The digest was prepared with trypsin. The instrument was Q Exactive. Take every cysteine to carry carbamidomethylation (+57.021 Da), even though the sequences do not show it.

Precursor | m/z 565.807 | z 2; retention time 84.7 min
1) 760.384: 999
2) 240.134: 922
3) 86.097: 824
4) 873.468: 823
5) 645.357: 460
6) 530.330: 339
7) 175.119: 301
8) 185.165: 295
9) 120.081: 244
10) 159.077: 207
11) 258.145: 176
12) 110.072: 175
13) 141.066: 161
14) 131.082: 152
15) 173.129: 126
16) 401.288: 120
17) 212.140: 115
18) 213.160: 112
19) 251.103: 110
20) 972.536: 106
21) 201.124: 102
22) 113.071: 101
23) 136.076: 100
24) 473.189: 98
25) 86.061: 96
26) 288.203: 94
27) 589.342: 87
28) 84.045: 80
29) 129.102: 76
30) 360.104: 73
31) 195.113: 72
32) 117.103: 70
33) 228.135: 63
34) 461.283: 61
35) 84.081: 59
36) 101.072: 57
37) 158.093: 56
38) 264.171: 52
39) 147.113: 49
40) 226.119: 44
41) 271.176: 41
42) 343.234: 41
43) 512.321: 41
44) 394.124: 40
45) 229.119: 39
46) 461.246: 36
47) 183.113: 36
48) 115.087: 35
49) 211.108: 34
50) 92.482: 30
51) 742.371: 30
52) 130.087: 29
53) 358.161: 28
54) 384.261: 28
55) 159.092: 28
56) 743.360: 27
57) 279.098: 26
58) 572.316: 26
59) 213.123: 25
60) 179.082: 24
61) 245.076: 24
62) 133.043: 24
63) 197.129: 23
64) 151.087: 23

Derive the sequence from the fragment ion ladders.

The 2+ precursor ion, m/z 565.807, has neutral mass 1129.599 Da.

y series read C-terminus first; origin at water plus a proton (19.018):
y1 175.119: +156.101 = R
y2 288.203: +113.084 = L/I
y3 401.288: +113.085 = L/I
y4 530.330: +129.042 = E
y5 645.357: +115.027 = D
y6 760.384: +115.027 = D
y7 873.468: +113.084 = L/I
y8 972.536: +99.068 = V
What remains between the final y ion and the whole peptide (MH+)? 158.07 = a gap, perhaps A + S, or G + T

b ions, from the N-terminus, starting at a proton (1.007):
b2 159.077: +158.070 = a gap, perhaps A + S, or G + T
b3 258.145: +99.068 = V

That gives [158.070]VLDDELLR; these steps do not settle the rest. Each L may be isoleucine.

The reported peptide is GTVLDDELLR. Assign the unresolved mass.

158.070 = GT (calculated 158.069)
Peptide mass: 1129.598 Da (calculated).

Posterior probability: 99%
Matched peaks: {"y6": 760.38, "b3-H2O": 240.13, "L/I immonium": 86.10, "y7": 873.47, "y5": 645.36, "y4": 530.33, "y1": 175.12, "internal-VL-CO": 185.17, "b2": 159.08, "b3": 258.15, "b2-H2O": 141.07, "a2": 131.08, "internal-TV-CO": 173.13, "y3": 401.29, "internal-VL": 213.16, "y8": 972.54, "internal-TV": 201.12, "internal-LDDE": 473.19, "y2": 288.20, "E-H2O immonium": 84.05, "internal-DDE": 360.10, "y1-NH3": 158.09, "y2-NH3": 271.18, "y4-H2O": 512.32, "internal-LD": 229.12, "internal-TV-H2O": 183.11, "y6-H2O": 742.37, "internal-DEL": 358.16, "y3-NH3": 384.26, "y6-NH3": 743.36, "internal-DE": 245.08}